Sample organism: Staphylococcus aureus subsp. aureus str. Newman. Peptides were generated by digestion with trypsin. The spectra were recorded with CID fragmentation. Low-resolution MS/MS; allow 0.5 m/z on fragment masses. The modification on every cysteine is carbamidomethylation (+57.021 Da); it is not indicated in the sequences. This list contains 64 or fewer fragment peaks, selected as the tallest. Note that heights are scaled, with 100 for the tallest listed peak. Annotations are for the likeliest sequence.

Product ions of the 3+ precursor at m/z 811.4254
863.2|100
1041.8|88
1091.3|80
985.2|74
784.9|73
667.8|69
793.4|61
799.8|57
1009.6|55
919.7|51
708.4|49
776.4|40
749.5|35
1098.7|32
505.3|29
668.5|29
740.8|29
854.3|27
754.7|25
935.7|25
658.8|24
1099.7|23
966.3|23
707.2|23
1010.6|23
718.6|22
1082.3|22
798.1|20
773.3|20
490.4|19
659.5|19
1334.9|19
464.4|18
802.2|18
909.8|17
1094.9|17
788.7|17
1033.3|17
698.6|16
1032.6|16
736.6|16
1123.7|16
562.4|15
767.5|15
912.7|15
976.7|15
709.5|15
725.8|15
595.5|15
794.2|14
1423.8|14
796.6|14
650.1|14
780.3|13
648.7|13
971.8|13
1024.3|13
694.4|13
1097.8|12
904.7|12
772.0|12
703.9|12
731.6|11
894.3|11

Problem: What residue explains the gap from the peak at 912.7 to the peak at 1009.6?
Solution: It works out to 96.9, which fits proline (P) (residue mass 97.1).

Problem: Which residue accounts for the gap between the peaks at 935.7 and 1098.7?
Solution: Taking the difference yields 163.0, in agreement with tyrosine (Y), residue mass 163.1.

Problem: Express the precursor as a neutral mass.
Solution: M = (m/z − 1.00728) × 3 = 2431.254 Da.

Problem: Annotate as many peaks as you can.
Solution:
490.4  y4+
754.7  y6+
912.7  y8+
1009.6  y9+
1123.7  y10+
562.4  y10++
1334.9  y12+
667.8  y12++
749.5  y13++
863.2  y15++
919.7  y16++
985.2  y17++
1041.8  y18++
1091.3  y19++
464.4  b4+
595.5  b5+
708.4  b6+
935.7  b8+
1098.7  b9+
1423.8  b12+
709.5  b6+ M+1
1010.6  y9+ M+1
1099.7  b9+ M+1

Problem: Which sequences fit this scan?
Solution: DK[+8.0142]VIMILNYPNNPTGYTPTHK[+8.0142]
P(correct): 99%

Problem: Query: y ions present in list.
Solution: y4, y6, y8, y9, y10, y12, y13, y15, y16, y17, y18 and y19.

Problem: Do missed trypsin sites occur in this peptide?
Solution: Missed cleavages: none.

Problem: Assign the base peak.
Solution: Peak m/z 863.2 -> y15++: the last 15 residues (LNYPNNPTGYTPTHK), charge 2+.

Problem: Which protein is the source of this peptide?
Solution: Aspartate transaminase (NWMN_1871, A0A0H3K9C1), residues 187 to 207.